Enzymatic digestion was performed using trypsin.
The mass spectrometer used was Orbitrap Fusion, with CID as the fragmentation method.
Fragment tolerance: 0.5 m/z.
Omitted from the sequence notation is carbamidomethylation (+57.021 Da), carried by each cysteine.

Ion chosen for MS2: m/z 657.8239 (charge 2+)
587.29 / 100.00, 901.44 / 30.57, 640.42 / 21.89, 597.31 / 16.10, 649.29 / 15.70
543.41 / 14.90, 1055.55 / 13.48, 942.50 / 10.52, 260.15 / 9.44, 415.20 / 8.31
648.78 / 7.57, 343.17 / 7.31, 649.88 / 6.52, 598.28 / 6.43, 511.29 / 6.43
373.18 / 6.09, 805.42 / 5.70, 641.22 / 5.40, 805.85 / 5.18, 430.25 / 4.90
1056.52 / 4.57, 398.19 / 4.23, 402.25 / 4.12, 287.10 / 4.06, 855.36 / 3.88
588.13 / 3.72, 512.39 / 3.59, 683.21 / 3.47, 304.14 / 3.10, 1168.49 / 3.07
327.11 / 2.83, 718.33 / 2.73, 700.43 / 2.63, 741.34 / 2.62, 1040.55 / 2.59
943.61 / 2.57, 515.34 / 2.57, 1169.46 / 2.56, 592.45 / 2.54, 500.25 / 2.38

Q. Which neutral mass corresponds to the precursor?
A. 1313.633 Da, found by subtracting 1.00728 from the m/z and multiplying the difference by 2.

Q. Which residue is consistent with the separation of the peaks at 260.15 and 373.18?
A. With a residue mass of 113.08, leucine or isoleucine (L/I) matches the gap of 113.03.

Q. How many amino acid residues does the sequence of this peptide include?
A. The peptide has 12 residues.

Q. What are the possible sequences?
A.
1. MQLSNSGPPQQK [near certain, 99%]

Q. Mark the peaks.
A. 597.31 is y5 | 1055.55 is y10 | 942.50 is y9 | 260.15 is b2 | 648.78 is precursor-H2O++ | 598.28 is y5 isotope | 373.18 is b3 | 1056.52 is y10 isotope | 855.36 is y8 | 1168.49 is b11 | 718.33 is b7 | 700.43 is b7-H2O | 741.34 is y7 | 1040.55 is b10 | 943.61 is y9 isotope | 1169.46 is b11 isotope | 592.45 is y11++ | 500.25 is y4

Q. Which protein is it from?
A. Uncharacterized protein (AB1Y20_022695, A0AB34JIC1), residues 57 to 68.

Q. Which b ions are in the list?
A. b2, b3, b7, b10 and b11.

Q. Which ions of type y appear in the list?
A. y4, y5, y7, y8, y9, y10 and y11.

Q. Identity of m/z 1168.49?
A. Ion: b11. m/z: 1168.49. Corresponds to the first 11 residues (MQLSNSGPPQQ), charge 1+.